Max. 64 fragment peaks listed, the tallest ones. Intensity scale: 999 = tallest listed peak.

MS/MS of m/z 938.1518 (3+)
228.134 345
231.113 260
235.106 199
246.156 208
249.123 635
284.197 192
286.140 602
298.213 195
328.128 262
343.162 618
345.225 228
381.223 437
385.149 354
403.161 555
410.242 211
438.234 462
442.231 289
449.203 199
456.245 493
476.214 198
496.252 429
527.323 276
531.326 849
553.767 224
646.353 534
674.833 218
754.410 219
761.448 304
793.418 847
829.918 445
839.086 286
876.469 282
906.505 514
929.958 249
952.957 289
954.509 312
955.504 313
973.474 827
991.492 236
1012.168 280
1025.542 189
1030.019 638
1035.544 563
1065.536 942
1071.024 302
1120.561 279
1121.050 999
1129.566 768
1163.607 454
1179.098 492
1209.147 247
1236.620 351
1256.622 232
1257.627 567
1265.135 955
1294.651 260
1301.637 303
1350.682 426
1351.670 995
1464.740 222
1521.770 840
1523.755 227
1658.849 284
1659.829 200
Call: LGLGDVQALSAEHGLGMQELFDSVVAR (prob. 99%)
PTMs: none
Formula: C122H198N34O40S
Share of listed intensity explained: 63%
Cleavages seen: 21 of 26
Neutral mass: 2811.434 Da
Order not fixed by the main ion series: L1-L3, A11-E12, S23-V24, A26-R27
Explained peaks: 228.134 int VQ; 246.156 y2; 284.197 b3; 286.140 int LGD; 343.162 int DVQ; 345.225 y3; 438.234 b5-H2O; 449.203 int FDSV; 456.245 b5; 531.326 y5; 646.353 y6; 754.410 b8; 793.418 y7; 829.918 y15 2+; 906.505 y8; 929.958 y17 2+; 973.474 y18 2+; 1030.019 y19 2+; 1035.544 y9; 1065.536 y20 2+; 1120.561 y21-H2O 2+; 1121.050 y21-NH3 2+; 1129.566 y21 2+; 1163.607 y10; 1179.098 y22 2+; 1236.620 y23 2+; 1256.622 y24-NH3 2+; 1265.135 y24 2+; 1294.651 y11; 1351.670 y12; 1464.740 y13; 1521.770 y14

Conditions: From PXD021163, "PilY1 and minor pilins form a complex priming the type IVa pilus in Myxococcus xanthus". Sample from Myxococcus xanthus DK 1622. The sample: strain: DK1622 derivative. The protease used was trypsin. Analysis was carried out on Q Exactive.